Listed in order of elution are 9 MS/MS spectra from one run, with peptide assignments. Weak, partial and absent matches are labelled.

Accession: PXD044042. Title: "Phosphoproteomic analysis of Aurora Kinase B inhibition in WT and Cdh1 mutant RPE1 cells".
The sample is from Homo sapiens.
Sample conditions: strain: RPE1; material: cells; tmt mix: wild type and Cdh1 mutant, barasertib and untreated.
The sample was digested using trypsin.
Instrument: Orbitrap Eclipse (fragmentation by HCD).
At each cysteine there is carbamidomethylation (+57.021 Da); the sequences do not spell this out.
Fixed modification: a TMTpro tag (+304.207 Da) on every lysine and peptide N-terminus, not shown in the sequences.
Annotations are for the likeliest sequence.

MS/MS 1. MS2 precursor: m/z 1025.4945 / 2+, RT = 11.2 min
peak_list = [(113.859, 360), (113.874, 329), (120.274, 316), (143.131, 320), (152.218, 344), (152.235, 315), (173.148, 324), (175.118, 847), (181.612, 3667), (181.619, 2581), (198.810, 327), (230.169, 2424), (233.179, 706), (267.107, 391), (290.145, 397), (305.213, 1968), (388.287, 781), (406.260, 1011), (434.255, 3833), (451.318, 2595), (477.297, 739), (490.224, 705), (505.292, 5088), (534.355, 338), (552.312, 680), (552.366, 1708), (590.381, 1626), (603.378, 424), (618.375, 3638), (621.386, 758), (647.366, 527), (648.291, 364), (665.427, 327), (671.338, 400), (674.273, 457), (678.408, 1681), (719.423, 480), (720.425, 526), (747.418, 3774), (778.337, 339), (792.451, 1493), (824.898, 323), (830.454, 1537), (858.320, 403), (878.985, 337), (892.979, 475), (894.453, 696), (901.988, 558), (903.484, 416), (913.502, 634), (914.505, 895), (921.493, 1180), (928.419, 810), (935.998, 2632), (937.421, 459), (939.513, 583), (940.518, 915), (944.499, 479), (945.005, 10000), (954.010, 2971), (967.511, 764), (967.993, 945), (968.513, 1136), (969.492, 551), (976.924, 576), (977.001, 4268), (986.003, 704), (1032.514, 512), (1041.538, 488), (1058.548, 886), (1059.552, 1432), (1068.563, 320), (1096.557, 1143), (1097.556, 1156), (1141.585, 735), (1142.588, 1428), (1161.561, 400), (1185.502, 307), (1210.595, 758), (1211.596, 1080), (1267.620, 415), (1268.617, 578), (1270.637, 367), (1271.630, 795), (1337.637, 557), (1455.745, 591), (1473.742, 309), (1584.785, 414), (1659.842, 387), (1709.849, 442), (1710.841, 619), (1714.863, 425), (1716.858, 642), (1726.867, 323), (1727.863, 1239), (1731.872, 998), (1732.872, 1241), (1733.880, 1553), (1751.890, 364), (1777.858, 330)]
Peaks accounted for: 451.318 -> y1 | 552.366 -> y2 | 434.255 -> b1 | 505.292 -> b2 | 618.375 -> b3 | 747.418 -> b4 | 894.453 -> b5 | 534.355 -> y2-H2O | 621.386 -> y3-H3PO4 | 678.408 -> y4-H3PO4 | 792.451 -> y5-H3PO4 | 921.493 -> y6-H3PO4 | 1058.548 -> y7-H3PO4 | 830.454 -> b5-CH4SO | 967.511 -> b6-CH4SO | 1096.557 -> b7-CH4SO | 1210.595 -> b8-CH4SO | 1267.620 -> b9-CH4SO | 406.260 -> a1 | 477.297 -> a2 | 590.381 -> a3 | 719.423 -> a4 | 305.213 -> tag ion | 1097.556 -> b7-CH4SO isotope | 1211.596 -> b8-CH4SO isotope | 1268.617 -> b9-CH4SO isotope
Best hit: EAIEM(+15.99)HENGS(+79.97)TK
Match confidence: 0.98
Other possibilities: none
Precursor error: +0.5 ppm
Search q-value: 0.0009

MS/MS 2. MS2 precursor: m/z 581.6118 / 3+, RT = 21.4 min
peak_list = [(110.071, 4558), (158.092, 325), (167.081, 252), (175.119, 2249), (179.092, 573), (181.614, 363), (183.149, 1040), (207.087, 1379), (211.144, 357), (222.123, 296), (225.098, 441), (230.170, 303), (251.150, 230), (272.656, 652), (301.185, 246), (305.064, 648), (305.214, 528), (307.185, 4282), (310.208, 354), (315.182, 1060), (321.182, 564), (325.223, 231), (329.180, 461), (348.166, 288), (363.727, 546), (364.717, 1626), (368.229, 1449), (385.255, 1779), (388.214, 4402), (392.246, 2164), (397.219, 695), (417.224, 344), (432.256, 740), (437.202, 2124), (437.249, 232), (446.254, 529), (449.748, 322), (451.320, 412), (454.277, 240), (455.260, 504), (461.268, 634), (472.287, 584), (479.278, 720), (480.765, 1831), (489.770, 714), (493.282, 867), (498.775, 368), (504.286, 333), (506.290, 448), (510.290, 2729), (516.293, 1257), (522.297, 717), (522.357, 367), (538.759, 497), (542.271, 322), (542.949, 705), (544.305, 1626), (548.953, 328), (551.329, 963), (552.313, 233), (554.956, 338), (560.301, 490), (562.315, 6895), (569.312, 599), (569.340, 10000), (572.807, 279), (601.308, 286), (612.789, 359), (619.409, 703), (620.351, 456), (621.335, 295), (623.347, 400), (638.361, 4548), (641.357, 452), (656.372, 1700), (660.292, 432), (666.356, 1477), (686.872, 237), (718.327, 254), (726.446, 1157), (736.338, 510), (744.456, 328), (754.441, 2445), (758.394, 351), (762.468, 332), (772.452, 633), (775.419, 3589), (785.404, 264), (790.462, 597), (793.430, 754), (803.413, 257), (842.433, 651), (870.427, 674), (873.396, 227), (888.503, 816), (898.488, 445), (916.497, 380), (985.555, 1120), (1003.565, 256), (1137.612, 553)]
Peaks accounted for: 175.119 -> y1 | 385.255 -> y3 | 472.287 -> y4 | 569.340 -> y5 | 736.338 -> y6 | 873.396 -> y7 | 437.202 -> y7²⁺ | 542.271 -> y9²⁺ | 392.246 -> b1 | 479.278 -> b2 | 660.292 -> b3 | 870.427 -> b5 | 158.092 -> y1-NH3 | 368.229 -> y3-NH3 | 454.277 -> y4-H2O | 455.260 -> y4-NH3 | 551.329 -> y5-H2O | 552.313 -> y5-NH3 | 638.361 -> y6-H3PO4 | 718.327 -> y6-H2O | 775.419 -> y7-H3PO4 | 388.214 -> y7-H3PO4²⁺ | 888.503 -> y8-H3PO4 | 985.555 -> y9-H3PO4 | 493.282 -> y9-H3PO4²⁺ | 461.268 -> b2-H2O | 562.315 -> b3-H3PO4 | 772.452 -> b5-H3PO4 | 538.759 -> b7-H3PO4²⁺ | 842.433 -> a5 | 548.953 -> prec-H3PO4³⁺ | 183.149 -> PL-CO internal | 211.144 -> PL internal | 251.150 -> LH internal | 305.064 -> HS(+79.97) internal | 110.071 -> immonium H | 305.214 -> tag ion
Best hit: SST(+79.97)PLHS(+79.97)PSPIR
Match confidence: 0.98
Other possibilities: none
Precursor error: +0.6 ppm
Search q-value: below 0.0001

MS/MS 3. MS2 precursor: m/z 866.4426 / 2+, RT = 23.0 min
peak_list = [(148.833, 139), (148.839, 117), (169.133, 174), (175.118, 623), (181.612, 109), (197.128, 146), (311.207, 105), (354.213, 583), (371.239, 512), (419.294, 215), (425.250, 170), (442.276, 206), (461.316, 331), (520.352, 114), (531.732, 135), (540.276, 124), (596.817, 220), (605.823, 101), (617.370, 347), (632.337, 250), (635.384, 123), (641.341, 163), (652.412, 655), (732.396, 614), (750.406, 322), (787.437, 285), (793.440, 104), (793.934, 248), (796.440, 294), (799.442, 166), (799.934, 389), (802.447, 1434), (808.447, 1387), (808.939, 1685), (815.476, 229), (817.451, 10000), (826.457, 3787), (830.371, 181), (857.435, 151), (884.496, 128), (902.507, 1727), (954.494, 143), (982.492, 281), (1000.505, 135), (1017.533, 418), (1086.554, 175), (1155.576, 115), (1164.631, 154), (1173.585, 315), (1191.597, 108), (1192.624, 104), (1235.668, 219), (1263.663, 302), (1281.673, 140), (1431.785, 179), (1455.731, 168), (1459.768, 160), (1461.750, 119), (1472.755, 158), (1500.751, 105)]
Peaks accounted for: 175.118 -> y1 | 371.239 -> y3 | 442.276 -> y4 | 652.412 -> y6 | 815.476 -> y7 | 902.507 -> y8 | 1017.533 -> y9 | 461.316 -> b1 | 830.371 -> b4 | 354.213 -> y3-NH3 | 425.250 -> y4-NH3 | 635.384 -> y6-NH3 | 884.496 -> y8-H2O | 1000.505 -> y9-NH3 | 1086.554 -> y10-H3PO4 | 1173.585 -> y11-H3PO4 | 617.370 -> b3-H3PO4 | 732.396 -> b4-H3PO4 | 982.492 -> b6-H3PO4 | 531.732 -> b6-H2O²⁺ | 540.276 -> b7-H3PO4²⁺ | 1192.624 -> b8-H3PO4 | 596.817 -> b8-H3PO4²⁺ | 1263.663 -> b9-H3PO4 | 632.337 -> b9-H3PO4²⁺ | 520.352 -> a2 | 817.451 -> prec-H3PO4²⁺ | 857.435 -> prec-H2O²⁺ | 169.133 -> PV-CO internal | 197.128 -> PV internal
Best hit: RSS(+79.97)DSYPLAPVR
Match confidence: 0.80
Other possibilities: RS(+79.97)SDSYPLAPVR, probability 0.15

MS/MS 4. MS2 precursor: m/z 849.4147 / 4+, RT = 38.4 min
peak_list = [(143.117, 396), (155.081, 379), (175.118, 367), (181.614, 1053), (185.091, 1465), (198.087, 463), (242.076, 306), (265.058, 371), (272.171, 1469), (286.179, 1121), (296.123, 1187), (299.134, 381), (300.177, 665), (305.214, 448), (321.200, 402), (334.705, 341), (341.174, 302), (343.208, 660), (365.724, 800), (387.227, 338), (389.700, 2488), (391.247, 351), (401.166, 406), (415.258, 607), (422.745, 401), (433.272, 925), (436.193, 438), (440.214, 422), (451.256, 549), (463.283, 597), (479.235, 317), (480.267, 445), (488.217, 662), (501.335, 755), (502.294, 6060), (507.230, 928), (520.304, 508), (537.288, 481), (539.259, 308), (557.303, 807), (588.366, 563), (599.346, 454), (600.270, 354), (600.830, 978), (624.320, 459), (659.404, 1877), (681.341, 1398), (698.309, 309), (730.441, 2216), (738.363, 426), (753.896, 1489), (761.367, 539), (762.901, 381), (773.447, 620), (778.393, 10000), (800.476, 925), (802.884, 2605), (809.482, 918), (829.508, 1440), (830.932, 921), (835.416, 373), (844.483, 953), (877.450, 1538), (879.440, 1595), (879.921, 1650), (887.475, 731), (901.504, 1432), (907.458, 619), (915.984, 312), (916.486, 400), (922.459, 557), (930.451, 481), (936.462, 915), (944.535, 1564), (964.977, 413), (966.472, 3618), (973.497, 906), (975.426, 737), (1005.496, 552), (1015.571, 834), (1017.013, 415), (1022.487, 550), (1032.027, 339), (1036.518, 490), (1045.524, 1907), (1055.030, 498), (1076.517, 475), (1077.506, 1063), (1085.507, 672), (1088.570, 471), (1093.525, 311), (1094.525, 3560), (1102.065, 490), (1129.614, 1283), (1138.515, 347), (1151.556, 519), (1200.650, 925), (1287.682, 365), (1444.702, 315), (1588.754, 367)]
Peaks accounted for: 175.118 -> y1 | 272.171 -> y2 | 343.208 -> y3 | 480.267 -> y4 | 537.288 -> y5 | 624.320 -> y6 | 681.341 -> y7 | 341.174 -> y7²⁺ | 778.393 -> y8 | 389.700 -> y8²⁺ | 879.440 -> y9 | 966.472 -> y10 | 1094.525 -> y11 | 433.272 -> b1 | 600.270 -> b2 | 907.458 -> b5 | 738.363 -> b10²⁺ | 802.884 -> b11²⁺ | 879.921 -> b13²⁺ | 936.462 -> b14²⁺ | 964.977 -> b15²⁺ | 1022.487 -> b16²⁺ | 761.367 -> y8-NH3 | 1076.517 -> y11-H2O | 1077.506 -> y11-NH3 | 539.259 -> y11-NH3²⁺ | 502.294 -> b2-H3PO4 | 599.346 -> b3-H3PO4 | 809.482 -> b5-H3PO4 | 753.896 -> b11-H3PO4²⁺ | 830.932 -> b13-H3PO4²⁺ | 887.475 -> b14-H3PO4²⁺ | 915.984 -> b15-H3PO4²⁺ | 973.497 -> b16-H3PO4²⁺ | 1017.013 -> b17-H3PO4²⁺ | 1045.524 -> b18-H3PO4²⁺ | 1085.507 -> b18-H2O²⁺ | 1102.065 -> b19-H3PO4²⁺ | 155.081 -> PG internal | 265.058 -> S(+79.97)P internal | 299.134 -> PGSG internal | 436.193 -> PGSGH internal | 440.214 -> PGLGD internal | 507.230 -> PGSGHA internal | 698.309 -> PGREEE internal | 305.214 -> tag ion | 916.486 -> b15-H3PO4²⁺ isotope
Best hit: QS(+79.97)PPLPGREEEPGLGDSGIQSTPGSGHAPR
Match confidence: 0.99
Other possibilities: none
Precursor error: +0.6 ppm
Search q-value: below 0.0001

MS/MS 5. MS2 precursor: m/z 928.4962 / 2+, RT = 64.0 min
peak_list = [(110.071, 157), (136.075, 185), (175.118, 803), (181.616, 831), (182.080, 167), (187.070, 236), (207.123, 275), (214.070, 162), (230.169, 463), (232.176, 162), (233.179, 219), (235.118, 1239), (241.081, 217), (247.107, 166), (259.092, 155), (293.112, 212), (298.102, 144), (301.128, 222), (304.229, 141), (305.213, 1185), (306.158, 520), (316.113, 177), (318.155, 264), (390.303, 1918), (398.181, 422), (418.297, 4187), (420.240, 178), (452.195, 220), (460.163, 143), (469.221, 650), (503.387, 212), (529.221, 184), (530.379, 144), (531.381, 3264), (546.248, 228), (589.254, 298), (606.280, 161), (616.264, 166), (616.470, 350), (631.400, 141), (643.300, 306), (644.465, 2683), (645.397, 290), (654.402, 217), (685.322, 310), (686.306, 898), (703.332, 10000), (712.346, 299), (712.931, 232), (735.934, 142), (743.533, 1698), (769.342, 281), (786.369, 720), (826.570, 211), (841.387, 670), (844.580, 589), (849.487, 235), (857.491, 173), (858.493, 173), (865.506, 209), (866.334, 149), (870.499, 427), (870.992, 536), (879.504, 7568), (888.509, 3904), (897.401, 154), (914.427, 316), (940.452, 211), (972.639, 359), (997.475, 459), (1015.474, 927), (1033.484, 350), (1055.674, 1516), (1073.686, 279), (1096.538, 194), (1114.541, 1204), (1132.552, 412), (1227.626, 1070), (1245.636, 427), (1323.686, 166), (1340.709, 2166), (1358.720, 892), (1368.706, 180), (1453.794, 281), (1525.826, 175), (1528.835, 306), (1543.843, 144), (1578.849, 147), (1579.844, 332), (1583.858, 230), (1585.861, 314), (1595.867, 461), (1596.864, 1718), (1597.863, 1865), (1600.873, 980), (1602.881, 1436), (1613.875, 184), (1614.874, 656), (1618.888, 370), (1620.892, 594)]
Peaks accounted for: 175.118 -> y1 | 306.158 -> y2 | 469.221 -> y3 | 606.280 -> y4 | 703.332 -> y5 | 418.297 -> b1 | 531.381 -> b2 | 644.465 -> b3 | 743.533 -> b4 | 844.580 -> b5 | 972.639 -> b6 | 452.195 -> y3-NH3 | 589.254 -> y4-NH3 | 686.306 -> y5-NH3 | 786.369 -> y6-H3PO4 | 866.334 -> y6-H2O | 914.427 -> y7-H3PO4 | 1015.474 -> y8-H3PO4 | 1114.541 -> y9-H3PO4 | 1227.626 -> y10-H3PO4 | 1340.709 -> y11-H3PO4 | 826.570 -> b5-H2O | 1055.674 -> b7-H3PO4 | 645.397 -> b9-H3PO4²⁺ | 390.303 -> a1 | 503.387 -> a2 | 616.470 -> a3 | 879.504 -> prec-H3PO4²⁺ | 207.123 -> PH-CO internal | 235.118 -> PH internal | 301.128 -> HY internal | 398.181 -> PHY internal | 529.221 -> PHYM internal | 110.071 -> immonium H | 136.075 -> immonium Y | 305.213 -> tag ion
Best hit: ILIVTQT(+79.97)PHYMR
Match confidence: 0.99
Other possibilities: none
Precursor error: +1.4 ppm

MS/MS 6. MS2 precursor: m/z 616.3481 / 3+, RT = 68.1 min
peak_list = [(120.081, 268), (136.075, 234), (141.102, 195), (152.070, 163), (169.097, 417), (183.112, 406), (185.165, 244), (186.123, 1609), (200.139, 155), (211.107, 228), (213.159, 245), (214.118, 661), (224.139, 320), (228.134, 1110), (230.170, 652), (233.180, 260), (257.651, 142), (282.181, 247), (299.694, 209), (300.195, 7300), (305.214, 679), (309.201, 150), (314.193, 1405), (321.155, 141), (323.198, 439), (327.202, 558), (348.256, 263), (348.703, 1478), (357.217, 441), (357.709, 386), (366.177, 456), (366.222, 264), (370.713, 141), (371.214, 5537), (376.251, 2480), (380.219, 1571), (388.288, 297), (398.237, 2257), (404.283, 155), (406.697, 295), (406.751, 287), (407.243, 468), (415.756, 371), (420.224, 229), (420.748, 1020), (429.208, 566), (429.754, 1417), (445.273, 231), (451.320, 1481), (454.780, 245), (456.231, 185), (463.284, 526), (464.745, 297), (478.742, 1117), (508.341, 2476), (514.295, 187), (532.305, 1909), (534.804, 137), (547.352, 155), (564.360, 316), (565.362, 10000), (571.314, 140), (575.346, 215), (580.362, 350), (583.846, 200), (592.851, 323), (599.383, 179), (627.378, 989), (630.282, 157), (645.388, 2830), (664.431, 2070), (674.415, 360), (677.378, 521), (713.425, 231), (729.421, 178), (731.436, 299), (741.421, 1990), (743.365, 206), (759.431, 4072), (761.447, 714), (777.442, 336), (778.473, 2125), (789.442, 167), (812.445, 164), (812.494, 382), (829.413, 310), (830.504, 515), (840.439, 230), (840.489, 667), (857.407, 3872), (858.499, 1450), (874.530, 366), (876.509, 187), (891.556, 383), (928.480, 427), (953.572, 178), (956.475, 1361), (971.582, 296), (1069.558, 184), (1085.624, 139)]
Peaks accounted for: 451.320 -> y1 | 508.341 -> y2 | 565.362 -> y3 | 664.431 -> y4 | 778.473 -> y5 | 891.556 -> y6 | 376.251 -> b1 | 463.284 -> b2 | 630.282 -> b3 | 743.365 -> b4 | 857.407 -> b5 | 956.475 -> b6 | 1069.558 -> b7 | 547.352 -> y3-H2O | 761.447 -> y5-NH3 | 874.530 -> y6-NH3 | 445.273 -> b2-H2O | 532.305 -> b3-H3PO4 | 645.388 -> b4-H3PO4 | 759.431 -> b5-H3PO4 | 858.499 -> b6-H3PO4 | 971.582 -> b7-H3PO4 | 1085.624 -> b8-H3PO4 | 348.256 -> a1 | 829.413 -> a5 | 928.480 -> a6 | 185.165 -> VL-CO internal | 186.123 -> NV-CO internal | 200.139 -> LN-CO internal | 213.159 -> VL internal | 214.118 -> NV internal | 228.134 -> LN internal | 327.202 -> LNV internal | 305.214 -> tag ion
Best hit: ASS(+79.97)LNVLNVGGK
Match confidence: 0.95
Other possibilities: none
Precursor error: +0.8 ppm
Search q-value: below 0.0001

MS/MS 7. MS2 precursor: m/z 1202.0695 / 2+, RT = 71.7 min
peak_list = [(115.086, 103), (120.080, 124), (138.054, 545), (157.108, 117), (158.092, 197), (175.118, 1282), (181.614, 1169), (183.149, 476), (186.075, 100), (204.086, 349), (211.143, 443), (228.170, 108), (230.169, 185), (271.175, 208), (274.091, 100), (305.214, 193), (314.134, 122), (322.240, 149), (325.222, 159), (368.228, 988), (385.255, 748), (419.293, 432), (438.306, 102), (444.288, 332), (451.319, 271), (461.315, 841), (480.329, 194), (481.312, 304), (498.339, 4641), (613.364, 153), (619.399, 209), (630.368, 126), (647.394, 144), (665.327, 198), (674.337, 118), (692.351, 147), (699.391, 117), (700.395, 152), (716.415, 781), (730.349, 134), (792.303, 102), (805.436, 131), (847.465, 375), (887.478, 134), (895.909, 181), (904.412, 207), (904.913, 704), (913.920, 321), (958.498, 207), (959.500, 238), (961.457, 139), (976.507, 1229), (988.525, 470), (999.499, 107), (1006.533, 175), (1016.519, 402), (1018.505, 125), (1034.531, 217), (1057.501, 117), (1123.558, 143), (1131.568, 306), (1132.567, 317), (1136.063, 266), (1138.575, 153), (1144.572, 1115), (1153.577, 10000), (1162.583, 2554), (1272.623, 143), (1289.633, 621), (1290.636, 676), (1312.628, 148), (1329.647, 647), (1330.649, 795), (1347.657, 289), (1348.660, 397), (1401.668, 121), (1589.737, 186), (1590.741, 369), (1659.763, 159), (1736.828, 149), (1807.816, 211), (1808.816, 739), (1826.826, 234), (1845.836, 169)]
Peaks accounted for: 175.118 -> y1 | 385.255 -> y3 | 498.339 -> y4 | 613.364 -> y5 | 700.395 -> y6 | 847.465 -> y7 | 976.507 -> y8 | 1289.633 -> y11 | 1589.737 -> y14 | 461.315 -> b1 | 647.394 -> b2 | 157.108 -> y1-H2O | 158.092 -> y1-NH3 | 271.175 -> y2-NH3 | 368.228 -> y3-NH3 | 480.329 -> y4-H2O | 481.312 -> y4-NH3 | 958.498 -> y8-H2O | 630.368 -> b2-NH3 | 716.415 -> b3-H3PO4 | 887.478 -> b5-H3PO4 | 1016.519 -> b6-H3PO4 | 1329.647 -> b9-H3PO4 | 665.327 -> b9-H3PO4²⁺ | 1807.816 -> b13-H3PO4 | 904.412 -> b13-H3PO4²⁺ | 619.399 -> a2 | 314.134 -> PTD internal | 120.080 -> immonium F | 305.214 -> tag ion | 959.500 -> y8-H2O isotope | 1290.636 -> y11 isotope | 1330.649 -> b9-H3PO4 isotope
Best hit: RWS(+79.97)GNEPTDEFSDLPLR
Match confidence: 0.99
Other possibilities: none
Precursor error: +0.7 ppm
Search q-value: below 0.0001

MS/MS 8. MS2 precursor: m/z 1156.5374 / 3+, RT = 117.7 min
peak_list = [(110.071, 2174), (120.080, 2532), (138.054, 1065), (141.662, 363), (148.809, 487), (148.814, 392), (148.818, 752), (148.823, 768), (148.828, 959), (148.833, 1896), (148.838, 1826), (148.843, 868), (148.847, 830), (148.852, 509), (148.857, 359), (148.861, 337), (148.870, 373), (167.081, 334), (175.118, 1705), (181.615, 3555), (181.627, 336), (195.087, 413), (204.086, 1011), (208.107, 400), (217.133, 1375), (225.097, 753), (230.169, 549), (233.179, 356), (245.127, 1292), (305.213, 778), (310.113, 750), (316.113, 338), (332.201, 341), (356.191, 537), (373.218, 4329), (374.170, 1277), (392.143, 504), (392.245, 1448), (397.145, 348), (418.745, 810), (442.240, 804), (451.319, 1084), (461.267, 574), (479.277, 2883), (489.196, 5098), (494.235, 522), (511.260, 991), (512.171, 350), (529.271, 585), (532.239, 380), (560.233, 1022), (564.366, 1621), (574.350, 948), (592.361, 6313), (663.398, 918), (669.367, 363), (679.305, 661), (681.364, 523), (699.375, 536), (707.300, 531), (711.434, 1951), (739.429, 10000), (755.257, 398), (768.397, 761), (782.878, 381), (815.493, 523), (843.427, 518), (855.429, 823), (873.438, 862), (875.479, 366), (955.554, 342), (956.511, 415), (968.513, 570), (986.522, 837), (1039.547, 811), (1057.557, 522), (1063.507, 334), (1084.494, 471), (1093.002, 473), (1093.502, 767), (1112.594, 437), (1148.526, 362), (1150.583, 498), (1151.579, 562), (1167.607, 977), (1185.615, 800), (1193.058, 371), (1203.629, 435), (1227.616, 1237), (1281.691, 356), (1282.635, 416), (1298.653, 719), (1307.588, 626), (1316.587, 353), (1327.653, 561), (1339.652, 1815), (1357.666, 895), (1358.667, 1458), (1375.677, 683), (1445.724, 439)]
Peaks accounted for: 175.118 -> y1 | 373.218 -> y3 | 1084.494 -> y10 | 392.245 -> b1 | 479.277 -> b2 | 592.361 -> b3 | 739.429 -> b4 | 1112.594 -> b7 | 1227.616 -> b8 | 1298.653 -> b9 | 1445.724 -> b10 | 1093.002 -> b17²⁺ | 356.191 -> y3-NH3 | 442.240 -> y4-H3PO4 | 529.271 -> y5-H3PO4 | 699.375 -> y7-H3PO4 | 873.438 -> y9-H3PO4 | 986.522 -> y10-H3PO4 | 1057.557 -> y11-H3PO4 | 1185.615 -> y12-H3PO4 | 1357.666 -> y14-H3PO4 | 461.267 -> b2-H2O | 574.350 -> b3-H2O | 1148.526 -> b18-NH3²⁺ | 564.366 -> a3 | 711.434 -> a4 | 195.087 -> HG internal | 217.133 -> FP-CO internal | 225.097 -> SH internal | 245.127 -> FP internal | 310.113 -> HGD internal | 316.113 -> EDA internal | 374.170 -> PFE internal | 392.143 -> FED internal | 397.145 -> DSHG internal | 489.196 -> PFED internal | 560.233 -> PFEDA internal | 707.300 -> PFEDAF internal | 110.071 -> immonium H | 120.080 -> immonium F | 305.213 -> tag ion | 1093.502 -> b17²⁺ isotope | 1358.667 -> y14-H3PO4 isotope
Best hit: SSLFPFEDAFLDDSHGDQALSSGLSS(+79.97)PTR
Match confidence: 0.95
Other possibilities: none
Precursor error: +0.4 ppm

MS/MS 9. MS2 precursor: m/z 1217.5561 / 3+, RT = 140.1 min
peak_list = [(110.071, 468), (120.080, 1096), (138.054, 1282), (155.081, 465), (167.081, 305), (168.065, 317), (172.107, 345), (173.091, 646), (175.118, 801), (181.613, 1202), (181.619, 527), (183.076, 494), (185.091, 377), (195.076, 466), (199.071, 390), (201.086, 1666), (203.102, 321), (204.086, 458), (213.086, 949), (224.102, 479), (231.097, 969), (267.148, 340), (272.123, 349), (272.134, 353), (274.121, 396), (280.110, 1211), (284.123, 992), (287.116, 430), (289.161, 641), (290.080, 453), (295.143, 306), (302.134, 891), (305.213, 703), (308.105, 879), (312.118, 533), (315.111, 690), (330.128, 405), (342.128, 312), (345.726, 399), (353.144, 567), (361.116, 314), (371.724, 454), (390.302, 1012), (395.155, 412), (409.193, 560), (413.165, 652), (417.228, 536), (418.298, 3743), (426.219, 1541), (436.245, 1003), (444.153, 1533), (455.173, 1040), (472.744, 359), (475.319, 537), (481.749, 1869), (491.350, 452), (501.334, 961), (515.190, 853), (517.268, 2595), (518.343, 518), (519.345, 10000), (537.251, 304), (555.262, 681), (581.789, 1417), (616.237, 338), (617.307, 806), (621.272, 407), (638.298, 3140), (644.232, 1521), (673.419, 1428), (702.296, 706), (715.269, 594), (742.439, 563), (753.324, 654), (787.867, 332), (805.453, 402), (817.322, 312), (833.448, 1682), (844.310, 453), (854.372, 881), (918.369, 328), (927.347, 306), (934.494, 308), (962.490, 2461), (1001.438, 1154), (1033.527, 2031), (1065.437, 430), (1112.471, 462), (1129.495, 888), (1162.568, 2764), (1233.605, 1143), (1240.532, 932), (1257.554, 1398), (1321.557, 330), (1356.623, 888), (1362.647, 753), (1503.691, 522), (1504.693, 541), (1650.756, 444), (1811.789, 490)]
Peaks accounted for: 175.118 -> y1 | 289.161 -> y2 | 426.219 -> y3 | 555.262 -> y4 | 702.296 -> y5 | 817.322 -> y6 | 918.369 -> y7 | 1065.437 -> y8 | 1321.557 -> y10 | 418.298 -> b1 | 519.345 -> b2 | 673.419 -> b4 | 833.448 -> b5 | 962.490 -> b6 | 1033.527 -> b7 | 1162.568 -> b8 | 1233.605 -> b9 | 1362.647 -> b10 | 272.134 -> y2-NH3 | 409.193 -> y3-NH3 | 537.251 -> y4-H2O | 638.298 -> y5-CH4SO | 753.324 -> y6-CH4SO | 854.372 -> y7-CH4SO | 1001.438 -> y8-CH4SO | 1129.495 -> y9-CH4SO | 1257.554 -> y10-CH4SO | 1356.623 -> y11-CH4SO | 1503.691 -> y12-CH4SO | 1650.756 -> y13-CH4SO | 501.334 -> b2-H2O | 390.302 -> a1 | 491.350 -> a2 | 805.453 -> a5 | 934.494 -> a6 | 155.081 -> PG internal | 173.091 -> EA-CO internal | 183.076 -> EA-H2O internal | 201.086 -> EA internal | 203.102 -> ET-CO internal | 213.086 -> ET-H2O internal | 231.097 -> ET internal | 267.148 -> FF-CO internal | 272.123 -> AEA internal | 274.121 -> IC internal | 280.110 -> CF-CO internal | 284.123 -> AET-H2O internal | 290.080 -> CE internal | 295.143 -> FF internal | 302.134 -> AET internal | 308.105 -> CF internal | 312.118 -> EAE-H2O internal | 315.111 -> PGC internal | 330.128 -> EAE internal | 361.116 -> CEA internal | 444.153 -> PGCE internal | 455.173 -> CFF internal | 515.190 -> PGCEA internal | 644.232 -> PGCEAE internal | 110.071 -> immonium H | 120.080 -> immonium F | 305.213 -> tag ion | 1504.693 -> y12-CH4SO isotope
Best hit: LTPGCEAEAETEAICFFVQQFTDM(+15.99)EHNR
Match confidence: 0.99
Other possibilities: none
Precursor error: +0.5 ppm
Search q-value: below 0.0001